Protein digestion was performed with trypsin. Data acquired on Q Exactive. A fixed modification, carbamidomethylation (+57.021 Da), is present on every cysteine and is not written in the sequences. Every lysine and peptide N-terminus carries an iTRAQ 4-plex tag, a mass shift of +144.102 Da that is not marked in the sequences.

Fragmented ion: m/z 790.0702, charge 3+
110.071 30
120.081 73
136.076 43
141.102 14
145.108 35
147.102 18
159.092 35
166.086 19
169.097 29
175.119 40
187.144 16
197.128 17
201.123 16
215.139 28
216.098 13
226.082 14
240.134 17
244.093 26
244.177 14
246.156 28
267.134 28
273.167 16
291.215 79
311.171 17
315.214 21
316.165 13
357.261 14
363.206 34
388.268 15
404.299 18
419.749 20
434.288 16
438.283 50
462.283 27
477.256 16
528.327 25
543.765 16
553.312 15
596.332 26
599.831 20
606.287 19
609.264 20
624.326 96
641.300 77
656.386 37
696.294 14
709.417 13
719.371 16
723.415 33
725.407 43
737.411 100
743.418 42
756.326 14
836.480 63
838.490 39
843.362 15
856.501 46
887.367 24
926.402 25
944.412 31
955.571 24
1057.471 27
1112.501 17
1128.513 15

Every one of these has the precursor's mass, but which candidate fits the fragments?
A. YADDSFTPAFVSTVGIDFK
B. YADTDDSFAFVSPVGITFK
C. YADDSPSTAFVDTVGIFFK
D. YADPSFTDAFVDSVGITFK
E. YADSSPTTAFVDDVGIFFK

YADDSFTPAFVSTVGIDFK, listed as A.

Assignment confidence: very strong
Marked peaks:
F immonium	120.081
Y immonium	136.076
intact tag	145.108
y1	291.215
internal PAF	316.165
y2	438.283
y3	553.312
b4	609.264
b5	696.294
y5	723.415
b6	843.362
b7-H2O	926.402
b7	944.412
b9	1112.501